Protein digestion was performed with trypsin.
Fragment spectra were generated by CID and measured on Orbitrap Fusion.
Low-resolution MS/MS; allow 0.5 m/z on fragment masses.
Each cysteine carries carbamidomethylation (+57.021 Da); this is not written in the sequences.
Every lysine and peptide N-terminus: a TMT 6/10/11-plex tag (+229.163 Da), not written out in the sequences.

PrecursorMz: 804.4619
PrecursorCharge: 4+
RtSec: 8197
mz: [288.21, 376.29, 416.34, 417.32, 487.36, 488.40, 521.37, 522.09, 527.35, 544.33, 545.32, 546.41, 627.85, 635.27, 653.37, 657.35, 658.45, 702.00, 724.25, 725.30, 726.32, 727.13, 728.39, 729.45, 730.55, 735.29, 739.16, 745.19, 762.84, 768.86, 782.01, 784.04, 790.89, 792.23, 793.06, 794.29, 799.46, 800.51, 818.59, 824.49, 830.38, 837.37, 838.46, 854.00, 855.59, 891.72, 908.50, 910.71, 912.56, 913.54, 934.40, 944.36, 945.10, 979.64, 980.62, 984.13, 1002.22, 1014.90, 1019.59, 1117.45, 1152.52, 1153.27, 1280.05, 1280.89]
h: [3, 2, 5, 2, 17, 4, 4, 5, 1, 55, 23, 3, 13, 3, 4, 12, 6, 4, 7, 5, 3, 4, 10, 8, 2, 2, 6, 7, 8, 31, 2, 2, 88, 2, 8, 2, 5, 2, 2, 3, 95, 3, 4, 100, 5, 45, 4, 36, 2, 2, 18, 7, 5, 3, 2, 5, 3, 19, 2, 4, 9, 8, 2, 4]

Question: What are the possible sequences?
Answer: IVQNKPDPTQPPIDTEALAALGAQLR
Confidence: 99%

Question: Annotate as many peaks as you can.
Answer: y2 288.21, y3 416.34, y3 13C 417.32, y4 487.36, y4 13C 488.40, b5(2+) 521.37, y5 544.33, y5 13C 545.32, b7(2+) 627.85, y6 657.35, y6 13C 658.45, y7 728.39, b10(2+) 790.89, y8 799.46, y8 13C 800.51, y9 912.56, y9 13C 913.54, b17(2+) 1152.52

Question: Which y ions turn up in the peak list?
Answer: y2, y3, y4, y5, y6, y7, y8 and y9.

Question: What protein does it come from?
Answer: Phospholipase D Z (PAPYR_10215, A0ABQ8UC61), residues 550 to 575.

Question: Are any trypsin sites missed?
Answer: Missed cleavages: none.

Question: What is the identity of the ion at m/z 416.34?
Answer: Assignment for m/z 416.34: y3, i.e. the last 3 residues (QLR), charge 1+.